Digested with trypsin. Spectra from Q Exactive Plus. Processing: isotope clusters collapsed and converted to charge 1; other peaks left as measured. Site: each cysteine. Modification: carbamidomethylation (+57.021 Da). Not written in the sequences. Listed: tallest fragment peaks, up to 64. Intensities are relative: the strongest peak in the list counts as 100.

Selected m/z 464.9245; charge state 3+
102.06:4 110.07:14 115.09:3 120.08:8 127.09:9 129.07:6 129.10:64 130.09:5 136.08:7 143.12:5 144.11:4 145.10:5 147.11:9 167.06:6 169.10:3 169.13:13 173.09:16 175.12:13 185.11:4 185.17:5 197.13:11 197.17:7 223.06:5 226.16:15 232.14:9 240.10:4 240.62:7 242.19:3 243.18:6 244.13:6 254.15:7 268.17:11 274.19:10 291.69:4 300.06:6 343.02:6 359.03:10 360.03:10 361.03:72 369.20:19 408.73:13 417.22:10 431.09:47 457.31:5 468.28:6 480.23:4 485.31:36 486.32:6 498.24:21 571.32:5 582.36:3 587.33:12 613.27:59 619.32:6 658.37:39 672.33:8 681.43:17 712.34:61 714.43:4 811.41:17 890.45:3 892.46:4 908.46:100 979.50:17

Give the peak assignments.
y1 at 175.12; y2 at 232.14; y3 at 369.20; y3++ at 185.11; y4 at 498.24; y5 at 613.27; y6 at 712.34; y7 at 811.41; y8 at 908.46; y9 at 979.50; b2 at 242.19; b5 at 485.31; b6 at 582.36; b6++ at 291.69; b7 at 681.43; y4-H2O at 480.23; y4-H2O++ at 240.62; y8-H2O at 890.45; b5-NH3 at 468.28; a5 at 457.31; TA-CO internal at 145.10; AP internal at 169.10; PV-CO internal at 169.13; TA internal at 173.09; PV internal at 197.13; TAA internal at 244.13; APV internal at 268.17; E immonium at 102.06; H immonium at 110.07

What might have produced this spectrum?
1) KITAAPVVDEHGR, probability 99%